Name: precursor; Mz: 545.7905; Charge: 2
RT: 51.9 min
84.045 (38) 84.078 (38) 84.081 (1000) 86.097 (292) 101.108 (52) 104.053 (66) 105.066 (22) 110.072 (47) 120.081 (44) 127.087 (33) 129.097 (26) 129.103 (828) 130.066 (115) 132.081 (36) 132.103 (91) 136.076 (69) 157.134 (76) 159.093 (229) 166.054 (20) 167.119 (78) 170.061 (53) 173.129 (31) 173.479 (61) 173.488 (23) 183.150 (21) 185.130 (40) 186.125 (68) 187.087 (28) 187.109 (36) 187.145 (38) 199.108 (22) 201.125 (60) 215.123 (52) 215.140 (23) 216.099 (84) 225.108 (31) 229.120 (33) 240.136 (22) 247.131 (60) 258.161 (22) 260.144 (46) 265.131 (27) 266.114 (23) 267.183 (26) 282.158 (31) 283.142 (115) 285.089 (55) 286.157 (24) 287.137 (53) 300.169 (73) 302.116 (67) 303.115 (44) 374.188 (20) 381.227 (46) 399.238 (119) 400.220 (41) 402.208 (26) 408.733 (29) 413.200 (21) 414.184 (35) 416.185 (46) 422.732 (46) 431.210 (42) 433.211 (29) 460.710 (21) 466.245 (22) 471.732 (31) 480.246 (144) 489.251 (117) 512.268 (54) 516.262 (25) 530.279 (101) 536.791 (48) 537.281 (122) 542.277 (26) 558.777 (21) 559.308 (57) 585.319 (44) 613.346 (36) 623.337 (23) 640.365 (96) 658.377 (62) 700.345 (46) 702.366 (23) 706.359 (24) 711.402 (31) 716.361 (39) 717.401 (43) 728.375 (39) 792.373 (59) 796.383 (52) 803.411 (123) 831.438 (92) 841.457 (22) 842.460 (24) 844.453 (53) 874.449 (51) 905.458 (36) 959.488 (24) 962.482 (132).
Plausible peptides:
#1 KMNGKVWDL (prob. 0.99)
Chemical formula: C49H79N13O13S
Calculated monoisotopic mass: 1089.5641 Da
Precursor mass error: +2.1 ppm
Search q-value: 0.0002
Observed mass: 1089.566 Da
Order taken from the database: none
Ions assigned: K-NH3 immonium at 84.08; L/I immonium at 86.10; W immonium at 159.09; b8++ at 480.25; y8 at 962.48; precursor-NH3++ at 537.28; NGKV internal at 399.24; b6-H2O at 640.37; y7 at 831.44; y1 at 132.10; NGK internal at 300.17; M immonium at 104.05; b6 at 658.38; y2 at 247.13; b5 at 559.31; b7 at 844.45; a1 at 101.11; precursor-H2O++ at 536.79; b7++ at 422.73; b2 at 260.14; MNG internal at 303.12; y6 at 717.40; b4 at 431.21; b4-NH3 at 414.18; y2-H2O at 229.12; b8-NH3++ at 471.73; y3 at 433.21; b5-NH3 at 542.28; b8 at 959.49; b4-H2O at 413.20; b3 at 374.19

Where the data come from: Origin (species): Homo sapiens. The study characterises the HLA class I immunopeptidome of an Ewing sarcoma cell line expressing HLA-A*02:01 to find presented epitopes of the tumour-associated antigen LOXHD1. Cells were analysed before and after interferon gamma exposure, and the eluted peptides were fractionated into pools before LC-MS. The sample: run type: fraction series; strain: SK-N-MC expressing HLA-A*02:01; material: cells; health: Ewing sarcoma; treatment: interferon gamma; dose: 100 IU/mL; time: 24 h; extract: HLA class I peptides (bb7.2 immunoprecipitation); fraction: 2. Which protease was used? None; the peptides were measured undigested. Fragmentation by HCD; spectra measured on Orbitrap Fusion.